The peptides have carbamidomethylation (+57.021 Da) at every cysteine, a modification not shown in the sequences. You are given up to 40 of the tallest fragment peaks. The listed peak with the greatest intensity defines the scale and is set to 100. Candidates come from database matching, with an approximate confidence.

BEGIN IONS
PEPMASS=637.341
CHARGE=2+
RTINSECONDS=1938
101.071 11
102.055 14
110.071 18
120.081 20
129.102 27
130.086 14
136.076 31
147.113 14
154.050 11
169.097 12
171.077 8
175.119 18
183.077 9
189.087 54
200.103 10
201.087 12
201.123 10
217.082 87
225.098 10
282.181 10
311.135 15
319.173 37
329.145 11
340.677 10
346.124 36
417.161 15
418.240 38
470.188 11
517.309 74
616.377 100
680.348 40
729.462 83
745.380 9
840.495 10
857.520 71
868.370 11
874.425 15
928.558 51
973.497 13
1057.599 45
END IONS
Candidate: SEEAQLVVVGSR
Estimated confidence: firm
Runners-up: nothing close
PTMs: none; Formula: C53H92N16O20; Calculated monoisotopic mass: 1272.6674 Da; Explained intensity: 73%
Marked peaks: 101.071 immonium Q, 102.055 immonium E, 175.119 y1, 183.077 internal EA-H2O, 189.087 a2, 200.103 internal AQ, 201.087 internal EA, 217.082 b2, 311.135 internal EAQ-H2O, 319.173 y3, 329.145 internal EAQ, 346.124 b3, 417.161 b4, 418.240 y4, 517.309 y5, 616.377 y6, 729.462 y7, 840.495 y8-NH3, 857.520 y8, 928.558 y9, 1057.599 y10

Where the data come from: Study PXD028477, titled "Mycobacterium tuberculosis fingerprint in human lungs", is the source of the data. The study covers Homo sapiens and Mycobacterium tuberculosis H37Rv. The sample: material: exhaled breath condensate; extract: total protein, trypsin digest. Digestion was done with trypsin. MS instrument: Q Exactive HF-X.